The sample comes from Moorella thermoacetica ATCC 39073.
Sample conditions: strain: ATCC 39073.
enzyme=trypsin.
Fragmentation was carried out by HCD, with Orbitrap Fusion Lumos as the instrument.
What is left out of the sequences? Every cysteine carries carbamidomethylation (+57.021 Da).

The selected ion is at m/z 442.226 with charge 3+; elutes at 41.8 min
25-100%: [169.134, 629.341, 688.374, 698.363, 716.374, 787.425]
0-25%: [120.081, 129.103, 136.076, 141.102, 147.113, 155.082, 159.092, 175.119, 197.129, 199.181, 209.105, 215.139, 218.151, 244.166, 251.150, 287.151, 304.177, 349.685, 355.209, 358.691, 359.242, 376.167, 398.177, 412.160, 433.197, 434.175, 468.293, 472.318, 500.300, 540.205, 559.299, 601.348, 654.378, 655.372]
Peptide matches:
1) QAADGDLWLHAK (prob. 90%)
Mods: none; Calculated mass: 1323.6571 Da; Explained intensity: 15%; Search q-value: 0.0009; Stretches of unproven order: Q1-L7
Fragment assignments: y1+ at 147.11; y2+ at 218.15; y3+ at 355.21; y4+ at 468.29; y5+ at 654.38; y1-H2O+ at 129.10; b6-H2O+ at 540.21; imm W at 159.09